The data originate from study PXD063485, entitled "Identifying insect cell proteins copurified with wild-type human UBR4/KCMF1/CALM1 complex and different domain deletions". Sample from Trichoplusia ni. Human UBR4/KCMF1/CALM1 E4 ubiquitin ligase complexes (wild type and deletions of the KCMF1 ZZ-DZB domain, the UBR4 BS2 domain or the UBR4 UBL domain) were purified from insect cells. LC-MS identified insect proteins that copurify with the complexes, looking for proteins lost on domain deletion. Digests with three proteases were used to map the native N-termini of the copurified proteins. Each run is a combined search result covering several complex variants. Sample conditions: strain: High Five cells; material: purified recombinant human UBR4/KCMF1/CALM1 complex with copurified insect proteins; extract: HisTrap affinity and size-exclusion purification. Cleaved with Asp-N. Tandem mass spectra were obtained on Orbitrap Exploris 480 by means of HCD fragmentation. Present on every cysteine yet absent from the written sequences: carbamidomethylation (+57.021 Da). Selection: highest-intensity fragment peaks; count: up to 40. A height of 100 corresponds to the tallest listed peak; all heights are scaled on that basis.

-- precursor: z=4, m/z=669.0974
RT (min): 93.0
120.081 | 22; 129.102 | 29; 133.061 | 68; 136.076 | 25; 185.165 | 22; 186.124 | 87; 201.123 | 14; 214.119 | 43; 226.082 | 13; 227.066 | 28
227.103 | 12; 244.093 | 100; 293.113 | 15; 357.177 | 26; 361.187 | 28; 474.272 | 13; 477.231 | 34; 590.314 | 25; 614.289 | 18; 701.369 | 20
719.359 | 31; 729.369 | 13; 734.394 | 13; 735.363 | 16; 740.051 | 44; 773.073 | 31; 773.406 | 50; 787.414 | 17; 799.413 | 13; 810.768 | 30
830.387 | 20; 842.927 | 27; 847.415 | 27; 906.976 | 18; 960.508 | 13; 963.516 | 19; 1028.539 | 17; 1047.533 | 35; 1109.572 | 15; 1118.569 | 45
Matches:
* DQLVYELKSKGIFDQFRKDCIA (fairly high, 90%)
Mods: only the fixed ones
Theoretical neutral mass: 2672.3632 Da
Protein match: Biorientation of chromosomes in cell division protein 1-like 1 isoform X1 (LOC113494958, A0A7E5VM79)
Taxon: Trichoplusia ni
Precursor neutral mass: 2672.360 Da
Residues the ladder does not order: D1-Q2, Y5-E6, G11-A22
Assigned peaks: 735.363 y12^2, 799.413 y13^2, 842.927 y14^2, 906.976 y15^2, 963.516 y16^2, 1109.572 y18^2, 740.051 y18^3, 773.073 y19^3, 810.768 y20^3, 244.093 b2, 357.177 b3, 226.082 b2-H2O, 227.066 b2-NH3, 120.081 imm. F, 136.076 imm. Y, 773.406 y19^3 iso1